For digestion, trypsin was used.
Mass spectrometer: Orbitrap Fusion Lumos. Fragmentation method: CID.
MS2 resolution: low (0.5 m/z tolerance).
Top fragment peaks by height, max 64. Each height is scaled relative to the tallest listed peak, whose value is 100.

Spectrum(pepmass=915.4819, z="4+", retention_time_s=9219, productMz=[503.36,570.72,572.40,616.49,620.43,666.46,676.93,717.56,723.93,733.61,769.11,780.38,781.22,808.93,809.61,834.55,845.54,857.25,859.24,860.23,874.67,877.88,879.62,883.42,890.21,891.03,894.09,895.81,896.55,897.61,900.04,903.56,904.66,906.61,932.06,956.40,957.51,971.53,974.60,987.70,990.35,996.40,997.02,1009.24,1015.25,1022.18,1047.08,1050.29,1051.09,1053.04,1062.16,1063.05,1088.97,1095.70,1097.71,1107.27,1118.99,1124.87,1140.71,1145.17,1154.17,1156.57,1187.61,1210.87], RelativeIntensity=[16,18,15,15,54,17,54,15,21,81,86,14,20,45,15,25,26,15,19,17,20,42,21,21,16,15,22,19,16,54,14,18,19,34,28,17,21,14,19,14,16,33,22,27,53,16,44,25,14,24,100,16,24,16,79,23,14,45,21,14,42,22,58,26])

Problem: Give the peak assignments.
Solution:
y4+	503.36
y5+	616.49
y6+	717.56
y7+	845.54
y8+	974.60
y12++	808.93
y13++	874.67
y14++	932.06
y15++	996.40
y16++	1062.16
y17++	1097.71
y18++	1154.17
y19++	1210.87
b3+	572.40
b6+	896.55
b8+	1140.71
b16++	1022.18
b18++	1107.27
y8-NH3+	957.51
b15++ or y8-H2O+	956.40

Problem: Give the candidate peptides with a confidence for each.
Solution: [TMT6plex]-QVDPLNEDVLLAMEDMGLDK[TMT6plex]EQTLQSLR
Confidence in the match: very strong, 99%
Could also be: none in contention

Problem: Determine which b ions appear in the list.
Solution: b3, b6, b8, b16 and b18.

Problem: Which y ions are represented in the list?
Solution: y4, y5, y6, y7, y8, y12, y13, y14, y15, y16, y17, y18 and y19.

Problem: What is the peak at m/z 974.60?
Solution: Assignment for m/z 974.60: y8+, i.e. the last 8 residues (EQTLQSLR), charge 1+.